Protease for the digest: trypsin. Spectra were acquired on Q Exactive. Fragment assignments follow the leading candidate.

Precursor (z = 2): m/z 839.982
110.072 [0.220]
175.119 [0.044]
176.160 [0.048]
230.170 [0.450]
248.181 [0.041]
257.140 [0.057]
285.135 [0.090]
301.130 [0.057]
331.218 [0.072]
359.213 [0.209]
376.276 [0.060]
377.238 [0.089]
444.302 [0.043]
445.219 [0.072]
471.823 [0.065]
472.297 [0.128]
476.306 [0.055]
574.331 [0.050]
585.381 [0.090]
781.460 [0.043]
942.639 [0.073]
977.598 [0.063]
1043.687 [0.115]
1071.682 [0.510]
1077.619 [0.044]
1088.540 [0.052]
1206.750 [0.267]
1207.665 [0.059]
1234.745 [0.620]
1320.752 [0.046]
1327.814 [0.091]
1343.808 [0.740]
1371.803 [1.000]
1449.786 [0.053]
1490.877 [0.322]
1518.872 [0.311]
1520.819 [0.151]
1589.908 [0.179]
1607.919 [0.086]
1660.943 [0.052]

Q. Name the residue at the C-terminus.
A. Alanine (A)

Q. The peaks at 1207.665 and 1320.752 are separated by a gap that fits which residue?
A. The separation is 113.087, consistent with leucine or isoleucine (L/I) at residue mass 113.084.

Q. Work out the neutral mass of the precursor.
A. (m/z − 1.00728) × 2 = 1677.949 Da.

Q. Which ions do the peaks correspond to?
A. immonium H 110.07, intact tag 230.17, int HF-CO 257.14, int HF 285.14, int YH 301.13, a1 331.22, b1 359.21, a2 444.30, y4 445.22, b2 472.30, b3 585.38, b4 942.64, a5 1043.69, b5 1071.68, a6 1206.75, y8 1207.67, b6 1234.75, y9 1320.75, a7 1343.81, b7 1371.80, a8 1490.88, b8 1518.87, b9 1589.91

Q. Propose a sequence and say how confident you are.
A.
1. [TMT6plex]-EILK[TMT6plex]EYHFAA: confident